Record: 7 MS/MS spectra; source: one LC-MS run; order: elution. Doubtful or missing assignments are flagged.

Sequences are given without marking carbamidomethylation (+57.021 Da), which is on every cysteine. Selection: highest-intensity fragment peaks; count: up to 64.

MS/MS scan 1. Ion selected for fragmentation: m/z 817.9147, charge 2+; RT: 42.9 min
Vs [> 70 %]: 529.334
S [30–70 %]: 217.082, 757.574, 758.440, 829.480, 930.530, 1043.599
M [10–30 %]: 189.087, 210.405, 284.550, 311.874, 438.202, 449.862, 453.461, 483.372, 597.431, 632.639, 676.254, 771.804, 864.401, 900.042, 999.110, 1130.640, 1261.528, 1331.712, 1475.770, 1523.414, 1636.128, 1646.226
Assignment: SESNSSITATQPTLAK
Probability: 99%
Cleavages seen: 8 of 15; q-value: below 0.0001; Species: Mus musculus; Neutral mass: 1633.815 Da
Fragment matches:
529.334,y5
758.440,y7 +TQ
829.480,y8 +A
930.530,y9 +T
1043.599,y10 +I
1130.640,y11 +S
1331.712,y13 +NS
217.082,b2 +SE
189.087,a2

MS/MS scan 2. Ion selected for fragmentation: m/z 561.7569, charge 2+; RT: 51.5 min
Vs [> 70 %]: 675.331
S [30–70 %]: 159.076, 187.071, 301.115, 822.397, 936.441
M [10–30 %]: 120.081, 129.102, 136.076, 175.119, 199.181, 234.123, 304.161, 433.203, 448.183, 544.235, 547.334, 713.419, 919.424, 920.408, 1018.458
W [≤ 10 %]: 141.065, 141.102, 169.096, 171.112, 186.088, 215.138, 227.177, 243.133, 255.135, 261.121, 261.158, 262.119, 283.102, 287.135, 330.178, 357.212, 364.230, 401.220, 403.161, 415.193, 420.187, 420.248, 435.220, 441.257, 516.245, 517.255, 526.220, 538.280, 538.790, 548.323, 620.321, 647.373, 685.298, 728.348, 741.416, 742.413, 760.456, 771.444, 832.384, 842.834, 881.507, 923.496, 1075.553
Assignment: DANFLEEER
Probability: 99%
Cleavages seen: 6 of 8; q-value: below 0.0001; Species: Mus musculus; Neutral mass: 1121.499 Da
Fragment matches:
175.119,y1 +R
304.161,y2 +E
433.203,y3 +E
675.331,y5 +LE
822.397,y6 +F
936.441,y7 +N
187.071,b2 +DA
301.115,b3 +N
448.183,b4 +F
287.135,y2-17
415.193,y3-18
283.102,b3-18
544.235,b5-17
159.076,a2
420.187,a4
186.088,AN internal
215.138,LE-28 internal
234.123,NF-28 internal
243.133,LE internal
261.158,FL internal
262.119,NF internal
120.081,Imm-F

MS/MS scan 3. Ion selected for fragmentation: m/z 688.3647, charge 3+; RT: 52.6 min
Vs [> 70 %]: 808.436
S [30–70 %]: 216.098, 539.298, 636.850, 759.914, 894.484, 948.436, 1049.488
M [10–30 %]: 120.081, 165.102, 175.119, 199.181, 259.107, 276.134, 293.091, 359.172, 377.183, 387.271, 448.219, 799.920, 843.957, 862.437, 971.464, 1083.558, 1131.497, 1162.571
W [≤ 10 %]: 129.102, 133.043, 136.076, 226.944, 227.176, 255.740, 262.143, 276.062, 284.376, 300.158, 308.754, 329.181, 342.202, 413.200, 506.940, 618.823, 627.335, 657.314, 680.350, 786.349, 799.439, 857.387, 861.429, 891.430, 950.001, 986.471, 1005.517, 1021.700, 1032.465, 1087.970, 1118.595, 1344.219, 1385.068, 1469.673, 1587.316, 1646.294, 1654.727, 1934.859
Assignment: FQTAPPGKYPNGFRDVLR
Probability: 90%
Cleavages seen: 7 of 17; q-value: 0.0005; Species: Mus musculus; Neutral mass: 2062.072 Da
Fragment matches:
175.119,y1 +R
387.271,y3 +VL
618.823,y10^2
759.914,y13^2 +PGK
808.436,y14^2 +P
843.957,y15^2 +A
894.484,y16^2 +T
276.134,b2 +FQ
377.183,b3 +T
448.219,b4 +A
799.439,y14-18^2
799.920,y14-17^2
950.001,y17-17^2
259.107,b2-17
359.172,b3-18
120.081,Imm-F
136.076,Imm-Y

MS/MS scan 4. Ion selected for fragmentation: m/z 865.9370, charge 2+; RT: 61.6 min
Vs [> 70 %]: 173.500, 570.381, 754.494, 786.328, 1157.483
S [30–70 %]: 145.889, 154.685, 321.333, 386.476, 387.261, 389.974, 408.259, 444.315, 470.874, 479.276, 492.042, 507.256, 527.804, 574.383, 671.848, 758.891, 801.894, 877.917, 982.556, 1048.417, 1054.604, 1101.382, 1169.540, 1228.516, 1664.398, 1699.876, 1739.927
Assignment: [-17.0265]-QWYESHYALPLGRK
Probability: 90%
Cleavages seen: 4 of 13; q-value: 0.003; Species: Mus musculus; Neutral mass: 1729.859 Da
Fragment matches:
570.381,y5
754.494,y7 +AL
1054.604,y9 +HY
527.804,y9^2
1048.417,b8
801.894,y13-17^2

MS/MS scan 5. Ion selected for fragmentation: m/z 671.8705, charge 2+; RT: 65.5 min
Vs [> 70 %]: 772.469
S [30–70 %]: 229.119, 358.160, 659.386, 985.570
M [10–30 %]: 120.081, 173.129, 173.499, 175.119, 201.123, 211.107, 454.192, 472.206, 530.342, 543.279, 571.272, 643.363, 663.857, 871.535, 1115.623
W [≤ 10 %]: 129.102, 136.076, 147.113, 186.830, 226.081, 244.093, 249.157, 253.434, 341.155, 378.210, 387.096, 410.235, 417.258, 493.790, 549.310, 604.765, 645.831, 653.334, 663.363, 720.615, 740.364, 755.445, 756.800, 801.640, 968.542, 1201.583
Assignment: IDENVNNGVLKK
Probability: 90%
Cleavages seen: 5 of 11; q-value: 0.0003; Species: Mus musculus; Neutral mass: 1341.726 Da
Fragment matches:
147.113,y1 +K
772.469,y7
871.535,y8 +V
985.570,y9 +N
229.119,b2 +ID
358.160,b3 +E
472.206,b4 +N
571.272,b5 +V
129.102,y1-18
755.445,y7-17
968.542,y9-17
211.107,b2-18
454.192,b4-18
201.123,a2
543.279,a5
663.363,parent-17^2
226.081,EN-18 internal
244.093,EN internal

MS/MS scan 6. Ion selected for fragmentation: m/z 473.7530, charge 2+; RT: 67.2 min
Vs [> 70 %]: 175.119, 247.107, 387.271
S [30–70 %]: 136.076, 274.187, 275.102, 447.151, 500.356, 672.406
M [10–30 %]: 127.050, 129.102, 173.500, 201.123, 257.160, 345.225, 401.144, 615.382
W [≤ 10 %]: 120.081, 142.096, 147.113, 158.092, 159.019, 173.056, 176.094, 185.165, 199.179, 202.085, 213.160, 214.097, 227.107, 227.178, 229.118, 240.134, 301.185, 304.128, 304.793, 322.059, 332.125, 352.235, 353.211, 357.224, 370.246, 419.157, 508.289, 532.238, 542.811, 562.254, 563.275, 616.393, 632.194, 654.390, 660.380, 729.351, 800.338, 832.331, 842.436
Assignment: [-17.0265]-QYGDILVR
Probability: 99%
Cleavages seen: 6 of 7; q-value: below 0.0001; Neutral mass: 945.491 Da
Fragment matches:
175.119,y1 +R
274.187,y2 +V
387.271,y3 +L
500.356,y4 +I
615.382,y5 +D
672.406,y6 +G
275.102,b2 +[-17.0265]-QY
332.125,b3 +G
447.151,b4 +D
158.092,y1-17
257.160,y2-17
370.246,y3-17
654.390,y6-18
247.107,a2
304.128,a3
419.157,a4
173.056,GD internal
185.165,LV-28 internal
201.123,DI-28 internal
213.160,LV internal
229.118,DI internal
136.076,Imm-Y
Likely co-fragmented peptide: SRLDQELKLIGEYGLR (4+), giving y3 345.225, b3 357.224, y4 508.289, b6 729.351, b7 842.436

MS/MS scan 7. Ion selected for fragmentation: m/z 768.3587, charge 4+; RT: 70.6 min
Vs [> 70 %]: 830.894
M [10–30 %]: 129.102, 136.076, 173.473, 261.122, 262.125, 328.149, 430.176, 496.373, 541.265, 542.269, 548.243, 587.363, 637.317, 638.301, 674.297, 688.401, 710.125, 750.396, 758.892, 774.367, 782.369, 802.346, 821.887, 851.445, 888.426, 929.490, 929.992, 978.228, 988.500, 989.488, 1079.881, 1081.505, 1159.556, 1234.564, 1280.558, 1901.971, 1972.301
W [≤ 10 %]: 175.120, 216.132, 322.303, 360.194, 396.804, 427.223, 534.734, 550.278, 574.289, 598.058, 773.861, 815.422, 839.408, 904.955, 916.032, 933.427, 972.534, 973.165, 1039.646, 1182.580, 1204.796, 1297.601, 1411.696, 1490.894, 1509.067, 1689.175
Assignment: MKENPM[+15.9949]ANYTTIPTEVMDHTISPFMR
Probability: 50%
Lower-ranked matches: M[+15.9949]KENPMANYTTIPTEVMDHTISPFMR - 40%
Same sequence; the site is what is uncertain.
Species: Mus musculus; Neutral mass: 3069.406 Da
Fragment matches (first sequence):
175.120,y1 +R
550.278,y4 +PFM
637.317,y5 +S
750.396,y6 +I
851.445,y7 +T
988.500,y8 +H
1234.564,y10 +MD
782.369,y13^2 +TEV
830.894,y14^2 +P
548.243,b9^2
773.861,y13-17^2
821.887,y14-18^2
328.149,PTE internal
430.176,NPM[+15.9949]A internal
136.076,Imm-Y
774.367,y13-17^2 iso1

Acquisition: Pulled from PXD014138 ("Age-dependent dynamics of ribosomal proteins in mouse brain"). The sample under study is from Mus musculus. Sample details: strain: CD-1 IGS. The enzyme used for digestion was trypsin. The instrument was Orbitrap Fusion.